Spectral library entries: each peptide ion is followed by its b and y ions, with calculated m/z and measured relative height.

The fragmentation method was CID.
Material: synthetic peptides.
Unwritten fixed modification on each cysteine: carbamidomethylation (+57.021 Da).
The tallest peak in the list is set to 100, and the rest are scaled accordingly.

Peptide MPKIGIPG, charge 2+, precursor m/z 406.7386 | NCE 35
173.0921 67 y2
229.1005 2 b2
286.1761 1 y3
341.2183 23 y7^2+
357.1955 6 b3
369.2226 10 b7^2+
456.2816 1 y5
470.2795 2 b4
527.3010 2 b5
584.3766 8 y6
640.3851 100 b6
681.4294 61 y7

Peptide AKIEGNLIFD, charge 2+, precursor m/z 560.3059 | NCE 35
200.1394 2 b2
281.1132 54 y2
313.2234 2 b3
363.7109 2 b7^2+
394.1973 7 y3
420.2529 6 b8^2+
442.2660 10 b4
493.7871 24 b9^2+
499.2875 3 b5
507.2813 9 y4
524.7873 12 y9^2+
613.3304 5 b6
621.3243 2 y5
678.3457 11 y6
726.4145 14 b7
807.3883 5 y7
839.4985 100 b8
920.4724 5 y8
986.5670 10 b9

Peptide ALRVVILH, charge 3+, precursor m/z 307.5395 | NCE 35
156.0768 10 y1
171.1184 3 b3^2+
185.1284 7 b2
191.6261 4 y3^2+
220.6526 6 b4^2+
241.1603 6 y4^2+
269.1608 12 y2
270.1868 28 b5^2+
290.6945 1 y5^2+
326.7289 4 b6^2+
341.2296 6 b3
368.7451 100 y6^2+
382.2449 65 y3
383.2709 15 b7^2+
425.2871 57 y7^2+
440.2980 12 b4
481.3133 6 y4
539.3664 6 b5

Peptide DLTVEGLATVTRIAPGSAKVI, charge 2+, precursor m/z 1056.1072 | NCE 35
330.1660 1 b3
359.2653 1 y3
517.3344 2 y5
556.8430 1 y11^2+
558.2770 1 b5
574.3559 1 y6
606.3771 2 y12^2+
615.2985 1 b6
671.4086 29 y7
692.4196 3 y14^2+
720.9065 1 b14^2+
728.3825 3 b7
742.4457 14 y8
748.9616 2 y15^2+
769.4329 6 b15^2+
777.4723 8 y16^2+
797.9436 2 b16^2+
799.4196 3 b8
841.4596 6 b17^2+
841.9936 4 y17^2+
855.5298 7 y9
876.9781 8 b18^2+
891.5278 6 y18^2+
900.4673 4 b9
941.0256 8 b19^2+
942.0516 18 y19^2+
990.5599 83 b20^2+
998.5937 56 y20^2+
999.5357 28 b10
1011.6309 17 y10
1112.6786 15 y11
1211.7471 10 y12
1256.6844 18 b12
1312.7947 15 y13
1369.7686 23 b13
1383.8318 10 y14
1440.8057 100 b14
1496.9159 2 y15
1537.8584 3 b15
1553.9374 6 y16
1594.8799 2 b16
1681.9119 3 b17
1682.9800 6 y17
1752.9491 7 b18
1881.0439 1 b19

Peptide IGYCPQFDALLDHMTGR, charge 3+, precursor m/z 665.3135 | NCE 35
301.1474 1 y5^2+
333.1881 1 y3
334.1761 3 b3
464.2286 1 y4
494.2068 7 b4
507.2635 4 y9^2+
564.7770 2 y10^2+
601.2875 3 y5
638.3112 3 y11^2+
702.3405 1 y12^2+
716.3145 3 y6
750.8668 100 y13^2+
829.3985 2 y7
830.8821 31 y14^2+
912.4138 10 y15^2+
940.9246 26 y16^2+
942.4825 13 y8
981.4135 1 b8

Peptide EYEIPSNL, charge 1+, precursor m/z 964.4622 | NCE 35
333.1768 1 y3
422.1558 2 b3
430.2296 100 y4
535.2399 3 b4
543.3137 6 y5
672.3563 2 y6
833.3676 9 b7